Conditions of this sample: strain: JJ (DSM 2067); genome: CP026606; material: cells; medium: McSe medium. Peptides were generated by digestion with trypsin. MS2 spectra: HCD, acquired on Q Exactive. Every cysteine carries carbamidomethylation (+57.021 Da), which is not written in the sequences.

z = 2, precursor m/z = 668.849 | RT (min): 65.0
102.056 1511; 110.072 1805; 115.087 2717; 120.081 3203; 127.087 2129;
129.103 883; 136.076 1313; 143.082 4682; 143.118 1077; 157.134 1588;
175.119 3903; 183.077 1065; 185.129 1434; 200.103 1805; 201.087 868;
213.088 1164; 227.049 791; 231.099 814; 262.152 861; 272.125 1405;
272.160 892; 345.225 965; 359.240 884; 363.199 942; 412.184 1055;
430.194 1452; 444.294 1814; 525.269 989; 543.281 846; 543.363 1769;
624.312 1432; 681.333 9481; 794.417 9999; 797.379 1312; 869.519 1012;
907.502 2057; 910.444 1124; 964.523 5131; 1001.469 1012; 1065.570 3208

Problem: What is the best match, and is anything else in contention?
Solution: AAETGILGNFTSR
Confidence in the match: 99%
Not ruled out: none found

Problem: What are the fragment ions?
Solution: {"E immonium": 102.056, "a2": 115.087, "F immonium": 120.081, "b2": 143.082, "y1": 175.119, "internal AE-H2O": 183.077, "internal AE": 201.087, "internal ET-H2O": 213.088, "internal ET": 231.099, "y2": 262.152, "b3": 272.125, "internal TGI": 272.160, "y3": 363.199, "b5-H2O": 412.184, "b5": 430.194, "b6-H2O": 525.269, "b6": 543.281, "y5": 624.312, "y6": 681.333, "y7": 794.417, "y8": 907.502, "y9": 964.523, "y10": 1065.570}